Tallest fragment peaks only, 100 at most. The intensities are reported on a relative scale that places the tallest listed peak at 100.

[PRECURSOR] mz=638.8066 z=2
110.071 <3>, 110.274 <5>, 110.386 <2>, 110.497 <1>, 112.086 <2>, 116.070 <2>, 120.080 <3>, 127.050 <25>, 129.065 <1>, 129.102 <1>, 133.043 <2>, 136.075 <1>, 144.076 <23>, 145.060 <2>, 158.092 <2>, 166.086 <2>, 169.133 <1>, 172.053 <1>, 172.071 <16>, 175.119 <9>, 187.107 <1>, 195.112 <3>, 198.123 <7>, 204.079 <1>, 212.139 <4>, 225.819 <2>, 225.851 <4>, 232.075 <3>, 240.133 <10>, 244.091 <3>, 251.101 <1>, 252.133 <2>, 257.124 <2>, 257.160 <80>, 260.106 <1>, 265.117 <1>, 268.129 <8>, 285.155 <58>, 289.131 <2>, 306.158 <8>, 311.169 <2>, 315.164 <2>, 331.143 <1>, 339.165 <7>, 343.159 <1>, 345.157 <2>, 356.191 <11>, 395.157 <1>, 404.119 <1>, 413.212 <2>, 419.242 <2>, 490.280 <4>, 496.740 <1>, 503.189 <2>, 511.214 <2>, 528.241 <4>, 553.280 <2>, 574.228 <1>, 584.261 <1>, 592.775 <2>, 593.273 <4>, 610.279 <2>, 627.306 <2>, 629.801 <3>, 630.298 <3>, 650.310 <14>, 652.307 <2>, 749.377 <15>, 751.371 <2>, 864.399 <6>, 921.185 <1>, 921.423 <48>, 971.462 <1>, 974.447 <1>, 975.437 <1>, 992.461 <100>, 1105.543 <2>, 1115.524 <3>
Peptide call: [+57.0215]-NLAGDVC[+57.0215]AIMR, weak, 60%; other, weak, 40%
Neutral mass: 1275.599 Da
Peak labels: 112.09 [immonium R-NH3]; 129.07 [internal-AG]; 133.04 [immonium C(cam)]; 144.08 [a1]; 158.09 [y1-NH3]; 172.07 [b1]; 175.12 [y1]; 204.08 [internal-C[+57.0215]A-CO]; 232.08 [internal-C[+57.0215]A]; 244.09 [internal-AGD]; 257.16 [a2]; 260.11 [internal-VC[+57.0215]]; 268.13 [b2-NH3]; 285.16 [b2]; 289.13 [y2-NH3]; 306.16 [y2]; 331.14 [internal-VC[+57.0215]A]; 339.17 [b3-NH3]; 343.16 [internal-AGDV]; 345.16 [internal-C[+57.0215]AI]; 356.19 [b3]; 413.21 [b4]; 419.24 [y3]; 490.28 [y4]; 496.74 [y9++]; 511.21 [b5-NH3]; 528.24 [b5]; 553.28 [y10++]; 610.28 [b6-NH3]; 627.31 [b6]; 629.80 [parent-H2O++]; 630.30 [parent-NH3++]; 650.31 [y5]; 749.38 [y6]; 864.40 [y7]; 921.42 [y8]; 971.46 [b9]; 974.45 [y9-H2O]; 975.44 [y9-NH3]; 992.46 [y9]; 1105.54 [y10]

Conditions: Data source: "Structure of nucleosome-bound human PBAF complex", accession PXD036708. The biological material was derived from Homo sapiens. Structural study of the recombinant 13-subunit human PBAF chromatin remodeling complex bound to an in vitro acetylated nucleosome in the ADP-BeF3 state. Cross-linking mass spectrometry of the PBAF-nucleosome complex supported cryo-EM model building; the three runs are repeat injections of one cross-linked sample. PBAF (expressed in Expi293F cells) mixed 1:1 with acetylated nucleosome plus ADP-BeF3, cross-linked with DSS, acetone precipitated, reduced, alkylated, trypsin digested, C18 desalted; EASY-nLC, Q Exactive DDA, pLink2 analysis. Sample conditions: strain: Expi293F; material: purified recombinant PBAF complex bound to acetylated nucleosome; treatment: DSS cross-linking with ADP-BeF3. Cleaved with trypsin. Measured on Q Exactive (HCD).